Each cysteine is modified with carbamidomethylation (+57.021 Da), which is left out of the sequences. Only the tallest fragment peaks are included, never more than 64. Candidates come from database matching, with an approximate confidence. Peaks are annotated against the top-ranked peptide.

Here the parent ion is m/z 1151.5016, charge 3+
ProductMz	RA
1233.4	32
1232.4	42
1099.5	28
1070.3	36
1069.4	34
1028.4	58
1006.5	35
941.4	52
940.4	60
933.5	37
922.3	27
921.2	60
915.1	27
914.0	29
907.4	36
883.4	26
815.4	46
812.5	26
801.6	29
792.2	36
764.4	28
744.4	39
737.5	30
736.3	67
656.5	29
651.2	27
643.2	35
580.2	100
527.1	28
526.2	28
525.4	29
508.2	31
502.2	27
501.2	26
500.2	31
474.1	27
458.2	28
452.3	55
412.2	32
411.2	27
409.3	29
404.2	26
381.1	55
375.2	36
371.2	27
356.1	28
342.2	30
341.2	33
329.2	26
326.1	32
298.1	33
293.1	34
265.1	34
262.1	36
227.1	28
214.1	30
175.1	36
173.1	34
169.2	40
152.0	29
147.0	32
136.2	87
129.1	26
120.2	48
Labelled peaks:
y1+ 147.0
y3+ 381.1
y4+ 452.3
y5++ 262.1
y6+ 580.2
y8+ 736.3
y9+ 883.4
y10+ 940.4
y11+ 1069.4
y12+ 1232.4
b7+ 792.2
b8+ 921.2
y1-H2O+ 129.1
immonium F 120.2
b8+ M+1 922.3
y12+ M+1 1233.4
First choice: NDRDGAYESN(deam)GDGFGLSATYEYEGFGVGAAYAK, doubtful; NDRDGAYESNGDGFGLSATYEYEGFGVGAAYAK selected as M+1, doubtful

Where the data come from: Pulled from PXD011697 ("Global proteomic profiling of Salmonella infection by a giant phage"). This one is from Salmonella phage SPN3US. Experimental condition: material: cells; medium: M9CA medium with glucose. Digested with trypsin. Acquisition was done on Orbitrap Fusion Lumos. Low-resolution MS/MS; allow 0.5 m/z on fragment masses.